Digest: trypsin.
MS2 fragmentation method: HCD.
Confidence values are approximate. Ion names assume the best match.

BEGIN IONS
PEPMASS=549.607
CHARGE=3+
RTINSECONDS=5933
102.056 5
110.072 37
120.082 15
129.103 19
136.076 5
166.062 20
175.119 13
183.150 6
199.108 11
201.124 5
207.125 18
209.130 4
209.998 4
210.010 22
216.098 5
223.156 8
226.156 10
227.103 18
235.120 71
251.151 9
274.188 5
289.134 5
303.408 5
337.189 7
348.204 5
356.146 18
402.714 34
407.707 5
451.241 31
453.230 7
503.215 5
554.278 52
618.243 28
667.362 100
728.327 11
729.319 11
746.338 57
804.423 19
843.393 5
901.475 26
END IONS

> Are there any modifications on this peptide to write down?
The answer is no.

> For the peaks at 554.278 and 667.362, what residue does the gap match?
The interval measures 113.084 and matches leucine or isoleucine (L/I), residue mass 113.084.

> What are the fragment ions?
immonium E (102.056) | immonium H (110.072) | immonium F (120.082) | y1 (175.119) | internal PE-CO (199.108) | internal PH-CO (207.125) | b2-NH3 (209.130) | internal HL-CO (223.156) | b2 (226.156) | internal PE (227.103) | internal PH (235.120) | internal HL (251.151) | y2-NH3 (289.134) | b3-H2O (337.189) | internal PHL (348.204) | internal PEE (356.146) | y6^2 (402.714) | y7^2 (451.241) | y3 (453.230) | internal PEEF (503.215) | y4 (554.278) | internal PEEFD (618.243) | y5 (667.362) | b6-H2O (728.327) | b6-NH3 (729.319) | b6 (746.338) | y6 (804.423) | b7 (843.393) | y7 (901.475)

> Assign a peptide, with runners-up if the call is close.
KPEEFDPHLTFMR
Match confidence: 0.99

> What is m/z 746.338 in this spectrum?
m/z 746.338 is labelled b6, which refers to the first 6 residues (KPEEFD), charge 1+.

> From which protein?
Alpha-mannosidase (LManII, Q8IPB7), residues 405 to 417.

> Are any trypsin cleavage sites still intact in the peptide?
None were missed.